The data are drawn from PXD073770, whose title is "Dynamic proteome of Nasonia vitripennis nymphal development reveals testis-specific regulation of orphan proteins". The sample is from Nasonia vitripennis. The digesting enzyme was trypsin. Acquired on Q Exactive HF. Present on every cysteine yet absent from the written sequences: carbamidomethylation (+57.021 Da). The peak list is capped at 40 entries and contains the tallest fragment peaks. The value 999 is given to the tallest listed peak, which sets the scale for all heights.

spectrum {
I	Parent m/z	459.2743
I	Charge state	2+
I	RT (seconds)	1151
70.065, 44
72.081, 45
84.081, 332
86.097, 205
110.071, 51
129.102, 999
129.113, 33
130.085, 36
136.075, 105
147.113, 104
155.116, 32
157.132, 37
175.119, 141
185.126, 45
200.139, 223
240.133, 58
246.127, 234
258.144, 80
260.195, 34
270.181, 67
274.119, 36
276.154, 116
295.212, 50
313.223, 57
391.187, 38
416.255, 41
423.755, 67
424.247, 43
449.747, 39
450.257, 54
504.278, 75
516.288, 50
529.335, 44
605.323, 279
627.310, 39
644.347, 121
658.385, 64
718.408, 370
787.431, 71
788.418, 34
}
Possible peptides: {"AKLTLSER": "firm"}
PTMs: none; Chemical formula: C39H72N12O13; Calculated monoisotopic mass: 916.5342 Da; Precursor mass error: -0.1 ppm; Organism: Nasonia vitripennis; Neutral mass: 916.534 Da
Fragment annotation: 175.119 -> y1 | 504.278 -> y4 | 605.323 -> y5 | 718.408 -> y6 | 423.755 -> y7²⁺ | 200.139 -> b2 | 313.223 -> b3 | 295.212 -> b3-H2O | 84.081 -> imm. K-NH3 | 86.097 -> imm. L/I | 129.113 -> imm. R